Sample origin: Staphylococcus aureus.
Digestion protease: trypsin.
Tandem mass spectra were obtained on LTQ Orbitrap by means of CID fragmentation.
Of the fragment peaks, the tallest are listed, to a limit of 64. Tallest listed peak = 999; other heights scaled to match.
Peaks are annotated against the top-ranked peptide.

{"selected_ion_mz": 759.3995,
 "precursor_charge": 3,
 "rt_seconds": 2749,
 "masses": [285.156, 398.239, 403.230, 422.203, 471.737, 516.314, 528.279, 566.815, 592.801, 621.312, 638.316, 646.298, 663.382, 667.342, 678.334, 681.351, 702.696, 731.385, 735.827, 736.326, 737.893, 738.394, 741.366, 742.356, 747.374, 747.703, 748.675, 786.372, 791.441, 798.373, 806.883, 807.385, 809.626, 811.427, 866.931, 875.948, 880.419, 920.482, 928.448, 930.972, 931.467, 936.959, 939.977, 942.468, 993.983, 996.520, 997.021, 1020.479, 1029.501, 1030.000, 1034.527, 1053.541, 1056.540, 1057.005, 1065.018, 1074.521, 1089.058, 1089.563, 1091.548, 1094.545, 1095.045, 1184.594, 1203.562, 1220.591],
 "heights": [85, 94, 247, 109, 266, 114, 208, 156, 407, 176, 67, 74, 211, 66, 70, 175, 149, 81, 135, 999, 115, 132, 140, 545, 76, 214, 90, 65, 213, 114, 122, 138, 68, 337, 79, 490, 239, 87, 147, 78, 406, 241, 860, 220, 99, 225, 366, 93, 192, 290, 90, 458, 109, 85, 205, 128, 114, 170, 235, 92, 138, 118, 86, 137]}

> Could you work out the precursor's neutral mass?
Using (m/z − 1.00728) × 3, the mass is 2275.177 Da.

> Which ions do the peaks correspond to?
566.815	y9²⁺
681.351	y11²⁺
737.893	y12²⁺
811.427	y13²⁺
875.948	y14²⁺
939.977	y15²⁺
996.520	y16²⁺
1053.541	y17²⁺
702.696	y17³⁺
1089.058	y18²⁺
285.156	b3
398.239	b4
930.972	y15-H2O²⁺
931.467	y15-NH3²⁺
638.316	b6-NH3
1056.540	b18-H2O²⁺
738.394	y12²⁺+i
997.021	y16²⁺+i
1089.563	y18²⁺+i

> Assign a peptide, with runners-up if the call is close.
1. VANIQEFLNDPLEIEEFKK - 99%